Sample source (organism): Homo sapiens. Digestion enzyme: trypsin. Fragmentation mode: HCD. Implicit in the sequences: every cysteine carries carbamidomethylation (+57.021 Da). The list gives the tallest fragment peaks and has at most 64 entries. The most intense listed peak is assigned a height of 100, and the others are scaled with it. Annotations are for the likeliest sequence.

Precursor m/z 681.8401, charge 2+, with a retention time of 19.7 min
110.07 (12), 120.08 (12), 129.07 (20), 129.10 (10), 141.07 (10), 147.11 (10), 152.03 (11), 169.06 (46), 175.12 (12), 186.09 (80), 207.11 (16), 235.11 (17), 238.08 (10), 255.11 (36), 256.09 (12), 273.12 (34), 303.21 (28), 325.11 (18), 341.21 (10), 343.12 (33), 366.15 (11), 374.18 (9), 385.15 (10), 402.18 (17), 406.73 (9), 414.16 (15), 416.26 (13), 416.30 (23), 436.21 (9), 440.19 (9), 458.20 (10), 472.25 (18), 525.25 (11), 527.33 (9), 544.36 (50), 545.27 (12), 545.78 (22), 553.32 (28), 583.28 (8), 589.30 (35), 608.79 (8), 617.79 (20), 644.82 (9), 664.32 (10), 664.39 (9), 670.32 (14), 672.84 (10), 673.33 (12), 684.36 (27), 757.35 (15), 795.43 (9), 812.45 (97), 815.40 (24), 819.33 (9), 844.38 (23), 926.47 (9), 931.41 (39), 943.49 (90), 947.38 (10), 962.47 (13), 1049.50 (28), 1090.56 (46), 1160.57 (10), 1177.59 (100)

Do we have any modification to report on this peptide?
No, none.

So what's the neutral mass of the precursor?
Evaluating 2 × (m/z − 1.00728) gives 1361.666 Da.

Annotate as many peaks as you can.
* 147.11 = y1 +K
* 303.21 = y2 +R
* 416.30 = y3 +I
* 544.36 = y4 +Q
* 341.21 = y5++ +H
* 812.45 = y6 +M
* 406.73 = y6++
* 943.49 = y7 +M
* 472.25 = y7++
* 1090.56 = y8 +F
* 545.78 = y8++
* 1177.59 = y9 +S
* 589.30 = y9++
* 186.09 = b2 +GQ
* 273.12 = b3 +S
* 819.33 = b7
* 947.38 = b8 +Q
* 608.79 = b10++ +IR
* 129.10 = y1-H2O
* 527.33 = y4-NH3
* 664.39 = y5-NH3
* 795.43 = y6-NH3
* 926.47 = y7-NH3
* 1160.57 = y9-NH3
* 644.82 = y10-NH3++
* 169.06 = b2-NH3
* 255.11 = b3-H2O
* 256.09 = b3-NH3
* 402.18 = b4-H2O
* 672.84 = precursor-H2O++
* 673.33 = precursor-NH3++
* 207.11 = int. SF-CO
* 235.11 = int. SF
* 366.15 = int. SFM
* 110.07 = imm H
* 120.08 = imm F

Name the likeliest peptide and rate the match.
#1 GQSFMMHQIRK, probability 0.99

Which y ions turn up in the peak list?
y1, y2, y3, y4, y5, y6, y7, y8 and y9.